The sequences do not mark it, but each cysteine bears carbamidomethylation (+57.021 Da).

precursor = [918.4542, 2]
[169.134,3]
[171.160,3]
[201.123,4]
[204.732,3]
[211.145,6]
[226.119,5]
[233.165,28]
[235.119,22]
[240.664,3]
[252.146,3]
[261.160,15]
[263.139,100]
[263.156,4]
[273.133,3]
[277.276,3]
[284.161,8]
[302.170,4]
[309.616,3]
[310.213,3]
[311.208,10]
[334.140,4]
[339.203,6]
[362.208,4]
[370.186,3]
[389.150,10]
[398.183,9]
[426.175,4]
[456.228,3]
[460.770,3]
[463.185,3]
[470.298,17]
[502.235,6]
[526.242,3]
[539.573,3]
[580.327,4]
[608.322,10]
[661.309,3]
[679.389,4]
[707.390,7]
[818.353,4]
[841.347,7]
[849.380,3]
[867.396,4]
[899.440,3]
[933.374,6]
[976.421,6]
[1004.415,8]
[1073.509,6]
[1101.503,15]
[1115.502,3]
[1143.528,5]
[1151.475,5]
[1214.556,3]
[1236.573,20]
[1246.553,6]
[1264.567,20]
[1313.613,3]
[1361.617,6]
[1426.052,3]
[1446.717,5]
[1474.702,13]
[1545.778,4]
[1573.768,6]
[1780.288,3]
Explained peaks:
y2 +PF: 263.139
y3 +V: 362.208
b2 +IF: 261.160
b8: 867.396
b10 +PH: 1101.503
b11 +Y: 1264.567
b12 +P: 1361.617
b13 +I: 1474.702
b14 +V: 1573.768
b8-H2O: 849.380
b11-H2O: 1246.553
a2: 233.165
a10: 1073.509
a11: 1236.573
a14: 1545.778
int(PI): 211.145
int(PH): 235.119
int(PIV): 310.213
int(FAD): 334.140
int(PHY): 398.183
int(FADE): 463.185
int(PHYPI): 608.322
int(PHYPIV): 707.390
ID: IFADEGSFPHYPIVPF (confidence 0.90)
Elemental formula: C91H122N18O23
Neutral mass: 1834.894 Da
Residues whose order the peaks leave open: I1-F2, A3-F8, P9-H10, P15-F16

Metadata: Sample source (organism): Caenorhabditis elegans. The sample: strain: syp-4::ha(ie29); gfp::cosa-1(meIs8); genotype: HA-tagged SYP-4, GFP-tagged COSA-1; material: meiotic nuclei from germline; time: young adult (48 hours after L1); medium: peptone-enriched nematode growth medium with E. coli OP50; treatment: bait: anti-HA antibody (SYP-4::HA); extract: anti-HA immunoprecipitation, in-gel digestion. Digestion was done with chymotrypsin.